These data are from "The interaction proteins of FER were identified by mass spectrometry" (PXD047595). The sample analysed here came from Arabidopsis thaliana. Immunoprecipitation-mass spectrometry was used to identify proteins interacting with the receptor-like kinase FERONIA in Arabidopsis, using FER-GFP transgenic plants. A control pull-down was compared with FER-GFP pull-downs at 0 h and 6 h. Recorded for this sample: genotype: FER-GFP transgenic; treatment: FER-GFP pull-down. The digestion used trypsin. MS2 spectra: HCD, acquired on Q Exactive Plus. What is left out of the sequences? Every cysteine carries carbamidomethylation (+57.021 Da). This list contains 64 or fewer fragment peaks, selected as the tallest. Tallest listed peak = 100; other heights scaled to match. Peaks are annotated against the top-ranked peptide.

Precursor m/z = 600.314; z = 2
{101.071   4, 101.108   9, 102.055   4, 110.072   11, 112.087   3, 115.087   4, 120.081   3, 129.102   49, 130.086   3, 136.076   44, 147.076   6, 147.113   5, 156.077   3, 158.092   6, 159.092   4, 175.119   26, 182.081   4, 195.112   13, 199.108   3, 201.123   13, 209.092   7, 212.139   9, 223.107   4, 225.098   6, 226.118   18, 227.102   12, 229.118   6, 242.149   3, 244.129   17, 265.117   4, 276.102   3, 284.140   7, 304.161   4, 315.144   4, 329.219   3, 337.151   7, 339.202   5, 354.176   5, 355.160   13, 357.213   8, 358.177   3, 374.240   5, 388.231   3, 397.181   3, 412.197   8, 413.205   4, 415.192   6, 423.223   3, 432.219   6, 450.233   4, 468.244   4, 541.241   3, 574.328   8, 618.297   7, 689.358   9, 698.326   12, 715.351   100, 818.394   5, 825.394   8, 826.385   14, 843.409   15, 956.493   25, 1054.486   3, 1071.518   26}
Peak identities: 101.07 (immonium Q) | 101.11 (a1) | 102.06 (immonium E) | 112.09 (immonium R-NH3) | 158.09 (y1-NH3) | 159.09 (immonium W) | 175.12 (y1) | 201.12 (internal DI-CO) | 226.12 (b2-H2O) | 227.10 (b2-NH3) | 229.12 (internal DI) | 242.15 (internal IQ) | 244.13 (b2) | 284.14 (internal PW) | 304.16 (y2) | 315.14 (internal WQ) | 329.22 (a3) | 339.20 (b3-H2O) | 357.21 (b3) | 358.18 (y5++) | 412.20 (internal QPW) | 413.21 (y6-H2O++) | 415.19 (y3-NH3) | 432.22 (y3) | 468.24 (b4-NH3) | 541.24 (internal PWQE) | 618.30 (y4) | 698.33 (y5-NH3) | 715.35 (y5) | 825.39 (y6-H2O) | 826.39 (y6-NH3) | 843.41 (y6) | 956.49 (y7) | 1054.49 (y8-NH3) | 1071.52 (y8)
Assignment: KDIQPWQER
Match confidence: secure, 99%
Monoisotopic mass: 1198.6095 Da
Share of listed intensity explained: 62%
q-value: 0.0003
Protein match: Photosystem II CP43 reaction center protein (psbC, P56778)
Protein positions: 382-390
Neutral mass: 1198.613 Da
Order taken from the database: none